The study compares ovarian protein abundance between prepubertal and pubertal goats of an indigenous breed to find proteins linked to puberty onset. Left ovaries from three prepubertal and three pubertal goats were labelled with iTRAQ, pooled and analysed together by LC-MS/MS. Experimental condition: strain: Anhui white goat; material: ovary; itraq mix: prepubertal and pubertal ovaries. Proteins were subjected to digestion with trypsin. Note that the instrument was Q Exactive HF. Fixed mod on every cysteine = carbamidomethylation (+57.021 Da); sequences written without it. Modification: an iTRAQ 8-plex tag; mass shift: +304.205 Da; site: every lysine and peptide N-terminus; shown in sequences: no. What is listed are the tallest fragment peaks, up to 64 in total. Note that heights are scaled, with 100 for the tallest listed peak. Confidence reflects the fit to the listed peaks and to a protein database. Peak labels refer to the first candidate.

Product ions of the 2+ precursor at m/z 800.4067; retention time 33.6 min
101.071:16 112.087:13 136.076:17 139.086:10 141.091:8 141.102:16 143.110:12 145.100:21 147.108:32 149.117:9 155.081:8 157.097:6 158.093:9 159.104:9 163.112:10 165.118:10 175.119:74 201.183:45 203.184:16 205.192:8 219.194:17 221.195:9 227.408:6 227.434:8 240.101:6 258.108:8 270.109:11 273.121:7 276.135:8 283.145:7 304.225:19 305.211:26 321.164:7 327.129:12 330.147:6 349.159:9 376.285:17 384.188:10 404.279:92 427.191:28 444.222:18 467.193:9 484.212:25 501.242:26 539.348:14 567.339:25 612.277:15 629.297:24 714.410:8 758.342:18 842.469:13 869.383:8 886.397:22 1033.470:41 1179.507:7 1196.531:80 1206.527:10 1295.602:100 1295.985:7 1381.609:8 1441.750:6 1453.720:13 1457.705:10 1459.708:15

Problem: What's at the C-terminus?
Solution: Arginine, symbol R.

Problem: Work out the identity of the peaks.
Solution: 101.071: Q immonium | 112.087: R-NH3 immonium | 136.076: Y immonium | 155.081: internal-GP | 158.093: y1-NH3 | 175.119: y1 | 258.108: internal-QE | 270.109: internal-PGD | 273.121: y2-NH3 | 276.135: internal-FQ | 305.211: tag ion | 327.129: internal-GPGD | 376.285: a1 | 404.279: b1 | 427.191: y4-NH3 | 444.222: y4 | 484.212: y5-NH3 | 501.242: y5 | 539.348: a2 | 567.339: b2 | 612.277: y6-NH3 | 629.297: y6 | 714.410: b3 | 758.342: y7 | 842.469: b4 | 869.383: y8-NH3 | 886.397: y8 | 1033.470: y9 | 1179.507: y10-NH3 | 1196.531: y10

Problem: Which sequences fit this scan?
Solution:
  VYFQEQGPGDR [confident, 99%]

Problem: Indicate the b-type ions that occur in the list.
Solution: b1, b2, b3 and b4.

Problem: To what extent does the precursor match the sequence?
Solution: The theoretical m/z is 800.4071, which gives an error of -0.5 ppm.

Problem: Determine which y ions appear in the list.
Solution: y1, y4, y5, y6, y7, y8, y9 and y10.

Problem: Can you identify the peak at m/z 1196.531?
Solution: For m/z 1196.531, the assignment is y10: the last 10 residues (YFQEQGPGDR), charge 1+.